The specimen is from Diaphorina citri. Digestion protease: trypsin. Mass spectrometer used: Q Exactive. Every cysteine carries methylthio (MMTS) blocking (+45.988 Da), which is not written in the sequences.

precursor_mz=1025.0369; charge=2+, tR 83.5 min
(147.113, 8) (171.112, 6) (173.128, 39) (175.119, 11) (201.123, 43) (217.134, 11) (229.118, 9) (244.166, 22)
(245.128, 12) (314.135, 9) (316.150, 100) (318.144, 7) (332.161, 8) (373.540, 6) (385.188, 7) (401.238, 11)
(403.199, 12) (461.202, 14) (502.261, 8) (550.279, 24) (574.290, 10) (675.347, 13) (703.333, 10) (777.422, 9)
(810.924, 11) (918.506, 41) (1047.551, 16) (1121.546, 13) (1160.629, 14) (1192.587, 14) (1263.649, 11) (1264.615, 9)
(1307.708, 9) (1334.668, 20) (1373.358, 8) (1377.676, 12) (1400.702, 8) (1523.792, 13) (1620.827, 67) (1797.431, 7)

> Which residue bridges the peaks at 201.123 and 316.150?
Observed difference: 115.027. Matching residue: aspartate (D). Residue mass: 115.027.

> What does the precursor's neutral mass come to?
Take the m/z, subtract 1.00728, multiply what remains by 2, and you get 2048.059 Da.

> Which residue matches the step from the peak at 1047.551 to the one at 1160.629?
The residue matching the gap of 113.078 is leucine or isoleucine (L/I), residue mass 113.084.

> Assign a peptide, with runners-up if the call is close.
SIDIPTDFIEPFGPYLPK
Estimated probability: 99%
Runners-up: nothing close

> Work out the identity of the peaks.
y1 147.11, y2 244.17, y8 918.51, y9 1047.55, y10 1160.63, y11 1307.71, y13 1523.79, y14 1620.83, y14^2 810.92, b2 201.12, b3 316.15, a2 173.13, internal-PF-CO 217.13, internal-ID 229.12, internal-PF 245.13, internal-PTD 314.14, internal-GPY 318.14, internal-PTDF 461.20, internal-PTDFI 574.29, internal-PFGPYL 675.35, internal-PTDFIE 703.33